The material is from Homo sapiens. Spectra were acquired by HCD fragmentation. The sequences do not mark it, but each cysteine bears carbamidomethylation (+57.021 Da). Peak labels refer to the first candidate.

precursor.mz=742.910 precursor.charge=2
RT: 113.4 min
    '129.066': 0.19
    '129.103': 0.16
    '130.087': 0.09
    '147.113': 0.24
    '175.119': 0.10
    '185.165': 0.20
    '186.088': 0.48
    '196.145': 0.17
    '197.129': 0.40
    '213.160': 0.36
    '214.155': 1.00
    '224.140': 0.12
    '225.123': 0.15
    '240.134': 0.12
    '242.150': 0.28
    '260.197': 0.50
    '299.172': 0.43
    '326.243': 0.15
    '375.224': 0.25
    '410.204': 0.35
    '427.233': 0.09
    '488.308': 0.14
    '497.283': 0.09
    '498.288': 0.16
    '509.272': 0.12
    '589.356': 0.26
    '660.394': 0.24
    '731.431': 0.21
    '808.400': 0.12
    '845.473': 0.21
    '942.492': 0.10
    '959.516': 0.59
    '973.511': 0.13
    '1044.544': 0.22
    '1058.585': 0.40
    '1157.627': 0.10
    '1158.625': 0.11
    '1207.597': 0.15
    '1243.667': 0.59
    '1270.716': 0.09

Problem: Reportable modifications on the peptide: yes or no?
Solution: Nope.

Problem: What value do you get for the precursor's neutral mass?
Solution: 1483.805 Da = 2 × (m/z − 1.00728).

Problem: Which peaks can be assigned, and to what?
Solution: [(129.103, "y1-H2O"), (130.087, "y1-NH3"), (147.113, "y1"), (186.088, "int GQ"), (214.155, "a2"), (224.140, "b2-H2O"), (225.123, "b2-NH3"), (242.150, "b2"), (260.197, "y2"), (299.172, "b3"), (375.224, "y3"), (410.204, "b4-NH3"), (427.233, "b4"), (488.308, "y4"), (509.272, "b5-NH3"), (589.356, "y5"), (660.394, "y6"), (731.431, "y7"), (808.400, "b8-NH3"), (845.473, "y8"), (942.492, "y9-NH3"), (959.516, "y9"), (1058.585, "y10"), (1207.597, "b12-H2O"), (1243.667, "y12")]

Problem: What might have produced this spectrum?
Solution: QIGQVNNAATLDLK - high, 99%